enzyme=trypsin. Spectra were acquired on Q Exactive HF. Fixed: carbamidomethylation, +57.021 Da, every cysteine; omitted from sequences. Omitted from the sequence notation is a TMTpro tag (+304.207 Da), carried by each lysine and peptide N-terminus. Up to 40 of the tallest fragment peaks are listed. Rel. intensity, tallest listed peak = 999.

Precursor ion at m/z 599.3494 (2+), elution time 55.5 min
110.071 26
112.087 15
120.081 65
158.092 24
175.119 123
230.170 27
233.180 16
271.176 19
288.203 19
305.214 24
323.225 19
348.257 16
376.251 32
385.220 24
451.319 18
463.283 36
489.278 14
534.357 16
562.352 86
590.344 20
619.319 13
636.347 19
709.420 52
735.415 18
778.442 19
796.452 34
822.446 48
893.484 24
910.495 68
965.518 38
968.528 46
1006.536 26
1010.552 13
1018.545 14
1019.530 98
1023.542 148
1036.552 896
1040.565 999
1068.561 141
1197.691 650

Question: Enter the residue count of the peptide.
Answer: It contains 8 residues.

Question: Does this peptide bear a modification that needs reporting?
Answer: No reportable modification.

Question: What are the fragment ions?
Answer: 112.087 is immonium R-17; 120.081 is immonium F; 158.092 is y1-17; 175.119 is y1; 271.176 is y2-17; 288.203 is y2; 305.214 is tag ion; 348.257 is a1; 376.251 is b1; 385.220 is y3-17; 463.283 is b2; 489.278 is y4; 534.357 is a3; 562.352 is b3; 590.344 is precursor-18^2; 619.319 is y5-17; 636.347 is y5; 709.420 is b4; 735.415 is y6; 778.442 is b5-18; 796.452 is b5; 822.446 is y7; 910.495 is b6; 1197.691 is precursor

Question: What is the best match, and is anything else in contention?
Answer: ASVFSNLR
Match probability: 99%

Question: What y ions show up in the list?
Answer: y1, y2, y4, y5, y6 and y7.

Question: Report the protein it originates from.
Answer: Formin 2 (Fmn2, A0A8I6AUE2), residues 70 to 77.

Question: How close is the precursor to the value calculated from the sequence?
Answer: m/z (calc) = 599.3492; error = +0.4 ppm.

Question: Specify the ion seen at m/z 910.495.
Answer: The identity of the m/z 910.495 peak is b6: the first 6 residues (ASVFSN), charge 1+.